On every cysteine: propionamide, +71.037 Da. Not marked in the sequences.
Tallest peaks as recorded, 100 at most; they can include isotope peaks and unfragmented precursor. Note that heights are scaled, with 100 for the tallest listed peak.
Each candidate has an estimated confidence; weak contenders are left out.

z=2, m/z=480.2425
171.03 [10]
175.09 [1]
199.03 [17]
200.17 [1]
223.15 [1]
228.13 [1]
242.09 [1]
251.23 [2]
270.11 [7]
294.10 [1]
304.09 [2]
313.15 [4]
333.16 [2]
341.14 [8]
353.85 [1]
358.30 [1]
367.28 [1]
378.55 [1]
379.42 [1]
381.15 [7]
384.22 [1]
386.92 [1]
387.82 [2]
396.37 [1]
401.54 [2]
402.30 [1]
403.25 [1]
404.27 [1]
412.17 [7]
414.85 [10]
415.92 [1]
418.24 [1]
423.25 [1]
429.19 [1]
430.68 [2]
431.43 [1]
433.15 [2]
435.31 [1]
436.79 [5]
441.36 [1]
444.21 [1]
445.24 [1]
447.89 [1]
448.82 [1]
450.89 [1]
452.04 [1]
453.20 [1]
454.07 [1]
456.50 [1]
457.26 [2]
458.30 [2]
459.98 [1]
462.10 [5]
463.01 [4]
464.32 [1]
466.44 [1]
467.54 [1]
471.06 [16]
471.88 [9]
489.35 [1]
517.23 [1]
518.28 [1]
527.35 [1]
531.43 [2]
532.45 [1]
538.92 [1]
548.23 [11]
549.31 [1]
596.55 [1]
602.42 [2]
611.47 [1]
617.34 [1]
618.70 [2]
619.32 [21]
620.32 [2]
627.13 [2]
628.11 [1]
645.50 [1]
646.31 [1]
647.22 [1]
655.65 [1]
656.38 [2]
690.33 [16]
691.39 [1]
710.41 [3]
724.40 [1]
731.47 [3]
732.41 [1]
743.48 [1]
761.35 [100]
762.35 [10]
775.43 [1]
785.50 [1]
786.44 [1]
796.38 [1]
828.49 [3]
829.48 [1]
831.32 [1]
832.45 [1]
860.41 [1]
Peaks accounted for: 548.23 is y4, 619.32 is y5, 690.33 is y6, 761.35 is y7, 381.15 is y7(2+), 199.03 is b2, 270.11 is b3, 341.14 is b4, 412.17 is b5, 171.03 is a2, 313.15 is a4, 471.06 is precursor-H2O(2+), 549.31 is y4 isotope, 620.32 is y5 isotope, 691.39 is y6 isotope, 762.35 is y7 isotope
Candidates:
1) VVAAADEER, probability 99%
Elemental formula: C39H66N12O16
Intensity explained: 66%
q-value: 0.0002

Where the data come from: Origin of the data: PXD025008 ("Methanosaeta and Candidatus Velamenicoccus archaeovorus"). Sample details: run type: fraction series; organism: Methanosaeta and Candidatus Velamenicoccus archaeovorus (enrichment culture); material: cells; medium: methanogenic medium with limonene as carbon source; extract: 10 000 S pellet (10kS cells); fraction: gel slice 04. Protease: trypsin. Mass spectrometer LTQ Orbitrap Velos, fragmentation CID. The fragment scans are low resolution (about ±0.5 m/z).